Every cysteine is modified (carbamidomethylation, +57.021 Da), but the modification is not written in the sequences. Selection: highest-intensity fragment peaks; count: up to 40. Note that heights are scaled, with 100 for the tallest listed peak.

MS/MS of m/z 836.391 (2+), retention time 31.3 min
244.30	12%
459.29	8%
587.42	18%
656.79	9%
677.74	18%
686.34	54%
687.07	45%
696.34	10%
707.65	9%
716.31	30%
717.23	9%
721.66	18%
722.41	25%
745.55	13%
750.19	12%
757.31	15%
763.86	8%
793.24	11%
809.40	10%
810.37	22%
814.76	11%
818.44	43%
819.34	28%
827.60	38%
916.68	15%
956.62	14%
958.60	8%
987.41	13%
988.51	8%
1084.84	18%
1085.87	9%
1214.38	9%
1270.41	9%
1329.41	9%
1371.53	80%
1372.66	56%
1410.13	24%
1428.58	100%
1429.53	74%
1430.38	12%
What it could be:
1) SAAAPASEAAEEEDVPK (prob. 99%)
Monoisotopic mass: 1670.7635 Da
Bond coverage: 9 of 16
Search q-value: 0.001
From protein: Large ribosomal subunit protein bL12m (Mrpl12, Q9DB15)
Taxon: Mus musculus
Stretches of unproven order: P5-E8, A10-E11, P16-K17
Labelled peaks:
244.30	12% (y2+)
459.29	8% (?)
587.42	18% (y5+)
656.79	9% (?)
677.74	18% (?)
686.34	54% (y13++)
687.07	45% (?)
696.34	10% (?)
707.65	9% (?)
716.31	30% (y6+)
717.23	9% (y6+ 13C)
721.66	18% (?)
722.41	25% (?)
745.55	13% (?)
750.19	12% (?)
757.31	15% (?)
763.86	8% (?)
793.24	11% (y16++)
809.40	10% (b10-H2O+)
810.37	22% (?)
814.76	11% (?)
818.44	43% (?)
819.34	28% (?)
827.60	38% (parent-H2O++)
916.68	15% (y8+)
956.62	14% (b11+)
958.60	8% (?)
987.41	13% (y9+)
988.51	8% (y9+ 13C)
1084.84	18% (?)
1085.87	9% (?)
1214.38	9% (b13+)
1270.41	9% (?)
1329.41	9% (b14+)
1371.53	80% (y13+)
1372.66	56% (y13+ 13C)
1410.13	24% (?)
1428.58	100% (b15+)
1429.53	74% (b15+ 13C)
1430.38	12% (?)

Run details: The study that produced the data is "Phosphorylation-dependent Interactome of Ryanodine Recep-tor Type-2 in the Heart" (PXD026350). The sample material stems from Mus musculus. Recorded for this sample: material: heart ventricle lysate; treatment: anti-RyR2 antibody. Digestion protease: trypsin. Mass spectrometer: LTQ Orbitrap Discovery. Fragmentation method: CID. MS2 resolution: low (0.5 m/z tolerance).